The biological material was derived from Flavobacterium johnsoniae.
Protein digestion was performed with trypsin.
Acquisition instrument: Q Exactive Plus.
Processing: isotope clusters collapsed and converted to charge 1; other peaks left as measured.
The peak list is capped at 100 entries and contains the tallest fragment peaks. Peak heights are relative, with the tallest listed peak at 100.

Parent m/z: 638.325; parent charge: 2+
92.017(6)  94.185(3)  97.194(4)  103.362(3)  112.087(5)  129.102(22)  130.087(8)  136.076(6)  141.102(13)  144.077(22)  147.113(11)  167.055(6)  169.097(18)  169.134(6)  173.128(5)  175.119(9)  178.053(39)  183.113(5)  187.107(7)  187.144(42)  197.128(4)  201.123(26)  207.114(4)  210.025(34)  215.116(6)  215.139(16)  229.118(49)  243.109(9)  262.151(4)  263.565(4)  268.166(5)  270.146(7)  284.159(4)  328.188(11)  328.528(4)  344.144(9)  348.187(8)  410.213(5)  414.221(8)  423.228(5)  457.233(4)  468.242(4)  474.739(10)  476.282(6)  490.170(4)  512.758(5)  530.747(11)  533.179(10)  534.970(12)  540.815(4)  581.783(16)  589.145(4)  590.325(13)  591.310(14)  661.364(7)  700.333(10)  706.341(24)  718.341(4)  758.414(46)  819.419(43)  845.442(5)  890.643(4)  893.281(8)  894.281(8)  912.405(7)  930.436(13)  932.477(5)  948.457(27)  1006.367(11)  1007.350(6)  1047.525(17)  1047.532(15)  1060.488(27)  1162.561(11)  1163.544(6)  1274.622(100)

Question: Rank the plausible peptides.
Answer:
1. IDVELDDKNSK: near certain

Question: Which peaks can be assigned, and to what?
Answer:
- 129.10: y1-H2O
- 130.09: y1-NH3
- 147.11: y1
- 201.12: a2
- 229.12: b2
- 328.19: b3
- 344.14: DVE internal
- 348.19: y3
- 410.21: y7++
- 457.23: b4
- 474.74: y8++
- 476.28: y4
- 512.76: b9-H2O++
- 581.78: y10++
- 591.31: y5
- 706.34: y6
- 819.42: y7
- 948.46: y8
- 1047.53: y9
- 1162.56: y10

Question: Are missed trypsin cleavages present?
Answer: Count: 1. Location: after K8.

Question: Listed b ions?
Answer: b2, b3 and b4.

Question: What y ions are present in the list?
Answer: y1, y3, y4, y5, y6, y7, y8, y9 and y10.